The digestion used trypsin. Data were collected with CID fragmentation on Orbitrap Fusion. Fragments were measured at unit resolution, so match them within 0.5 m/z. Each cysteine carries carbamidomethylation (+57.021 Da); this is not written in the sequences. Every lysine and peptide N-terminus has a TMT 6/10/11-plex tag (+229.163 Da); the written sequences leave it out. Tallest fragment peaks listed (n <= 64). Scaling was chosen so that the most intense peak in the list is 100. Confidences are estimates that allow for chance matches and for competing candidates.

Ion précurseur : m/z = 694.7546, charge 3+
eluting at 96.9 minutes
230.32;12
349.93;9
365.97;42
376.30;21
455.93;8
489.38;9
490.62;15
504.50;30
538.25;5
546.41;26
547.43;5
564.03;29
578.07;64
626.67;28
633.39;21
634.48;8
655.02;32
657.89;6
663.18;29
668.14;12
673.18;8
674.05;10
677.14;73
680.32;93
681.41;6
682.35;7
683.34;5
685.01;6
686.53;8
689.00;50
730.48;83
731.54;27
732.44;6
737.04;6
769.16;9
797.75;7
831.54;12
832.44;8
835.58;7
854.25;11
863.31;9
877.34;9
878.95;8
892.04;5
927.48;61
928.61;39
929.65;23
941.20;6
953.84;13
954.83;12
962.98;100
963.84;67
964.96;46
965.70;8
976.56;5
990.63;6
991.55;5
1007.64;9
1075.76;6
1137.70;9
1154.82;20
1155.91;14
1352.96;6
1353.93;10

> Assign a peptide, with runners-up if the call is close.
PSQRPVLFPTPSGLK - 0.99

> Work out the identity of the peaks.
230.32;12 [unknown]
349.93;9 [b4^2]
365.97;42 [y5^2]
376.30;21 [y1]
455.93;8 [y7-H2O^2]
489.38;9 [y2]
490.62;15 [unknown]
504.50;30 [b7^2]
538.25;5 [y8^2]
546.41;26 [y3]
547.43;5 [y3 13C]
564.03;29 [unknown]
578.07;64 [b8^2]
626.67;28 [b9^2]
633.39;21 [y4]
634.48;8 [y4 13C]
655.02;32 [unknown]
657.89;6 [unknown]
663.18;29 [unknown]
668.14;12 [b10-H2O^2]
673.18;8 [unknown]
674.05;10 [unknown]
677.14;73 [b10^2]
680.32;93 [unknown]
681.41;6 [unknown]
682.35;7 [unknown]
683.34;5 [unknown]
685.01;6 [unknown]
686.53;8 [unknown]
689.00;50 [parent-H2O^3]
730.48;83 [y5]
731.54;27 [y5 13C]
732.44;6 [unknown]
737.04;6 [unknown]
769.16;9 [b12^2]
797.75;7 [b13^2]
831.54;12 [y6]
832.44;8 [y6 13C]
835.58;7 [unknown]
854.25;11 [b14^2]
863.31;9 [unknown]
877.34;9 [unknown]
878.95;8 [y14^2]
892.04;5 [unknown]
927.48;61 [unknown]
928.61;39 [unknown]
929.65;23 [unknown]
941.20;6 [unknown]
953.84;13 [unknown]
954.83;12 [unknown]
962.98;100 [unknown]
963.84;67 [unknown]
964.96;46 [unknown]
965.70;8 [unknown]
976.56;5 [unknown]
990.63;6 [b7-NH3]
991.55;5 [unknown]
1007.64;9 [b7]
1075.76;6 [y8]
1137.70;9 [b8-NH3]
1154.82;20 [b8]
1155.91;14 [b8 13C]
1352.96;6 [b10]
1353.93;10 [unknown]

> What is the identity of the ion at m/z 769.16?
The ion at m/z 769.16 is b12^2, corresponding to the first 12 residues (PSQRPVLFPTPS), charge 2+.